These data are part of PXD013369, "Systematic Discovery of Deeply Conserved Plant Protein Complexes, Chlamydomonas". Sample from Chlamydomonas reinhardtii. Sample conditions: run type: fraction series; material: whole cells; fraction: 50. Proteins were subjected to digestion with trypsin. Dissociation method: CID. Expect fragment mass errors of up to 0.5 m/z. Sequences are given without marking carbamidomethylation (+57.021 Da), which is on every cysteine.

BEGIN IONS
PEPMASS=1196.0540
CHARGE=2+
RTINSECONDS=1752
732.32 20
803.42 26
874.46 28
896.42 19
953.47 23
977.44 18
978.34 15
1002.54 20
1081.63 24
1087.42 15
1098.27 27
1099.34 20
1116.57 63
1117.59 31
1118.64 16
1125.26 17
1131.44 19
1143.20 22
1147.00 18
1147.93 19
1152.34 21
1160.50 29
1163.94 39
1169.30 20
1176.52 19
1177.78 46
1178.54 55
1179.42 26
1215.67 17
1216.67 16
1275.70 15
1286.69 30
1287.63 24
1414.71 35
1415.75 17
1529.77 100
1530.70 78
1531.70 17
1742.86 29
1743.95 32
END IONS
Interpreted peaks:
732.32 → y7
803.42 → y8
874.46 → y9
1002.54 → y11
1116.57 → y12
1215.67 → y13
1286.69 → y14
1414.71 → y16
1529.77 → y17
1742.86 → y20
1081.63 → y25^2
1125.26 → y26^2
1160.50 → y27^2
977.44 → b12
1176.52 → b15
1275.70 → b16
1087.42 → b14-H2O
1117.59 → y12+i
1216.67 → y13+i
1287.63 → y14+i
1415.75 → y16+i
1530.70 → y17+i
1743.95 → y20+i
Possible sequences:
1. AASSSSSAGGVN[Deamidated]GAAVNGAAAADEQAAK (fairly high, 90%)
Calculated mass: 2390.0946 Da
Mass error: -0.5 ppm
Share of listed intensity explained: 62%
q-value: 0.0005
Residues whose order the peaks leave open: S4-A8, G9-V11, G13-A14, G18-A19, A22-K28